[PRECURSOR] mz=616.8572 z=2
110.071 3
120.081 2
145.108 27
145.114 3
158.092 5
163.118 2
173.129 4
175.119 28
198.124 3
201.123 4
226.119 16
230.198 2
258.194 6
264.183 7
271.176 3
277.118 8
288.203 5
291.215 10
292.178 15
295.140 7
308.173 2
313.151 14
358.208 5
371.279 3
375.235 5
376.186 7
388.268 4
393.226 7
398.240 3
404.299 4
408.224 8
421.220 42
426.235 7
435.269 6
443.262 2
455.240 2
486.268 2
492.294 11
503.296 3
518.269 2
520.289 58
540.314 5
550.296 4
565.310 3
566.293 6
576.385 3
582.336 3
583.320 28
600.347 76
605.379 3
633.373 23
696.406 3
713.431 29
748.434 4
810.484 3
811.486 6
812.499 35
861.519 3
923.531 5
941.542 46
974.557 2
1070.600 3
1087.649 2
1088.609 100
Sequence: [+144.1021]-FEVIPQSIR
Assignment confidence: high
Also possible: none
PTMs: an iTRAQ 4-plex tag on the N-terminus | Formula: C54[13C]3H93N14[15N]O15 | Intensity explained: 71% | Cleavages seen: 8 of 8 | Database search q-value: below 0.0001 | Residues whose order the peaks leave open: none
Interpreted peaks: 600.35 -> y5, 520.29 -> b3, 941.54 -> y8, 421.22 -> b2, 812.50 -> y7, 713.43 -> y6, 175.12 -> y1, 583.32 -> y5-17, 145.11 -> intact tag, 633.37 -> b4, 226.12 -> internal-PQ, 292.18 -> b1, 313.15 -> internal-PQS, 492.29 -> a3, 264.18 -> a1, 393.23 -> a2, 426.24 -> internal-IPQS, 295.14 -> internal-PQS-18, 358.21 -> y3-17, 158.09 -> y1-17, 923.53 -> y8-18, 375.24 -> y3, 288.20 -> y2, 173.13 -> internal-SI-28, 201.12 -> internal-SI, 696.41 -> y6-17, 605.38 -> a4, 271.18 -> y2-17, 582.34 -> y5-18, 198.12 -> internal-PQ-28, 503.30 -> y4, 398.24 -> y7-17^2, 486.27 -> y4-17, 120.08 -> immonium F

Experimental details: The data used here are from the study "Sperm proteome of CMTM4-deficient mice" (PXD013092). Organism of origin: Mus musculus. Digestion: trypsin. The instrument used was Q Exactive.